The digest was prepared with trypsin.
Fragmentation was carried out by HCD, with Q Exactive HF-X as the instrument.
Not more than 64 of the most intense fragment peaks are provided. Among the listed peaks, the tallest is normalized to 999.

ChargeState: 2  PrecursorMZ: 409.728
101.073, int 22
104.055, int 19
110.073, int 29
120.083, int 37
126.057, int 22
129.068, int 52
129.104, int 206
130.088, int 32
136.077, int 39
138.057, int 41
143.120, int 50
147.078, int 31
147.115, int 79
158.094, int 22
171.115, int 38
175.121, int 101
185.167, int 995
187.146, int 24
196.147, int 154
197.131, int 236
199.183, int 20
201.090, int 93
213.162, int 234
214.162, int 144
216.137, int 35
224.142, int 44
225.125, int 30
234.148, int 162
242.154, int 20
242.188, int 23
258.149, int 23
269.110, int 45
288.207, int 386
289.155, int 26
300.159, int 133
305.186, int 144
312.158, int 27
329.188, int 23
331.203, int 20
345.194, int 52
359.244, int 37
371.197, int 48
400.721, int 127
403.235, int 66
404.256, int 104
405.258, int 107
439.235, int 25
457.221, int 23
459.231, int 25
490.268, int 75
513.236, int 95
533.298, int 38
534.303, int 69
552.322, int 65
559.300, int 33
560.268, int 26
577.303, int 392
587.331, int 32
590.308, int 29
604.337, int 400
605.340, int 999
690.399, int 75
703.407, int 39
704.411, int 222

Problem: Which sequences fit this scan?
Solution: QISSDLR (99%)

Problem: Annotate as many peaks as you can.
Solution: a1+ = 101.073 | y1-NH3+ = 158.094 | y1+ = 175.121 | a2+ = 214.162 | b2-H2O+ = 224.142 | b2-NH3+ = 225.125 | b2+ = 242.154 | y2+ = 288.207 | y5++ = 289.155 | b3-NH3+ = 312.158 | b3+ = 329.188 | precursor-H2O++ = 400.721 | y3+ = 403.235 | y4+ = 490.268 | b5-H2O+ = 513.236 | y5-NH3+ = 560.268 | y5+ = 577.303
Likely interfering peptide: LVAEVASK, 2+, precursor 408.75. Ions: y1+ = 147.115 | b2+ = 213.162 | y2+ = 234.148 | y3+ = 305.186 | y4+ = 404.256 | y5+ = 533.298 | y6+ = 604.337 | y7+ = 703.407